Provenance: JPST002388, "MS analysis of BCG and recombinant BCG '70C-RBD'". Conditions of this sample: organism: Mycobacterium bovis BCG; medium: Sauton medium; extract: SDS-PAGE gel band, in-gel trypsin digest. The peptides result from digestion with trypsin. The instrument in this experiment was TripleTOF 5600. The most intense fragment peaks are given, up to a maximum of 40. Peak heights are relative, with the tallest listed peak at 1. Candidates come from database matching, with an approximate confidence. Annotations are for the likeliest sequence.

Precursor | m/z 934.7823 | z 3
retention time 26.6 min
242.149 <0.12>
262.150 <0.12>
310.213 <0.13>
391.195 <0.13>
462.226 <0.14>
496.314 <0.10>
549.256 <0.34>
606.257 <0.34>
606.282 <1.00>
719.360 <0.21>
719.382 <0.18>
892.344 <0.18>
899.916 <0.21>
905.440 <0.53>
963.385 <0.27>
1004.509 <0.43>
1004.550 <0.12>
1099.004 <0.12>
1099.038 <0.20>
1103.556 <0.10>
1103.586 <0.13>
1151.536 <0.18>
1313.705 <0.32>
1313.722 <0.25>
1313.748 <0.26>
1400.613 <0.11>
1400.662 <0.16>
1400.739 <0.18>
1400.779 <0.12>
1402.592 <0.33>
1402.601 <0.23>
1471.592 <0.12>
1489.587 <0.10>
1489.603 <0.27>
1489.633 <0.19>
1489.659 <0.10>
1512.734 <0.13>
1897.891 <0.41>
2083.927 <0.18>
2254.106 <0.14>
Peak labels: 262.150 -> y2 +SR, 391.195 -> y3 +E, 462.226 -> y4 +A, 549.256 -> y5 +S, 606.282 -> y6 +G, 719.360 -> y7 +L, 905.440 -> y8 +W, 1004.509 -> y9 +V, 1103.586 -> y10 +V, 1313.722 -> y12 +PL, 1400.739 -> y13 +S, 892.344 -> b8, 963.385 -> b9 +A, 1402.592 -> b13, 1489.633 -> b14 +S, 1897.891 -> b18, 2083.927 -> b19 +W, 2254.106 -> b21 +LG, 1471.592 -> b14-H2O, 310.213 -> int. PLV
ID: PQEGFDAM[+15.9949]APENVSPLVVWLGSAESR (0.99)
Mods: oxidation on M8
Explained intensity: 61%
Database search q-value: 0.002